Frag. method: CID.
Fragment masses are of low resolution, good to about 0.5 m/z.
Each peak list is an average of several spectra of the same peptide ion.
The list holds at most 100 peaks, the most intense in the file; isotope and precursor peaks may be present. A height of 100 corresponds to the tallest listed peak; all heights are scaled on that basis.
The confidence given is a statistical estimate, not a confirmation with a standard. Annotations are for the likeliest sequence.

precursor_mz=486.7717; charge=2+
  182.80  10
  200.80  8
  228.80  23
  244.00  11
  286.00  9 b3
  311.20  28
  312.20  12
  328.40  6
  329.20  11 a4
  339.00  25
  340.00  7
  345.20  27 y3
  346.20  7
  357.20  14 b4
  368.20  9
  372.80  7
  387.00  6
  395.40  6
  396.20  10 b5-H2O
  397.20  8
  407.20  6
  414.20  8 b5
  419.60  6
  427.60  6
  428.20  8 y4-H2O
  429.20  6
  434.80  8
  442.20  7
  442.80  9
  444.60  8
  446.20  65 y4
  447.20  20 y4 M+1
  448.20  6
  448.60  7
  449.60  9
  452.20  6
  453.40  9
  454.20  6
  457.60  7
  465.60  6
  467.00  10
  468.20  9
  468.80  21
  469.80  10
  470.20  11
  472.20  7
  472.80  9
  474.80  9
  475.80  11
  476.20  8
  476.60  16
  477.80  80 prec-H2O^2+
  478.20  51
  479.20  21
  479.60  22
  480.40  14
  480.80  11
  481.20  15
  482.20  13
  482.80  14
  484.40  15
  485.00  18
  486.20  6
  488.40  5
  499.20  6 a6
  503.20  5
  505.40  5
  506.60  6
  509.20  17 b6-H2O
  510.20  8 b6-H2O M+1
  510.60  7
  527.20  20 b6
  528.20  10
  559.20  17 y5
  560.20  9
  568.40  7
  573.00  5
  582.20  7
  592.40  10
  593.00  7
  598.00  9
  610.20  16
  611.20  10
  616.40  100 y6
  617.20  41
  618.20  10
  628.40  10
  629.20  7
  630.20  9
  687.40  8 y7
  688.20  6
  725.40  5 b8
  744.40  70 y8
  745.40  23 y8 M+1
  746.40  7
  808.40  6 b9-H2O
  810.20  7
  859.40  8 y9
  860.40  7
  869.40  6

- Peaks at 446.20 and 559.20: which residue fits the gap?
  A difference of 113.00 is observed; it matches leucine or isoleucine (L/I), residue mass 113.08.

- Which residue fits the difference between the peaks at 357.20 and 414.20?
  With a residue mass of 57.02, glycine (G) matches the gap of 57.00.

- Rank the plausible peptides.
  LDGAGLTPTK (prob. 99%)

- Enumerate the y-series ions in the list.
  y3, y4, y5, y6, y7, y8 and y9.

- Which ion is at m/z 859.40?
  The signal at m/z 859.40 is annotated y9: the last 9 residues (DGAGLTPTK), charge 1+.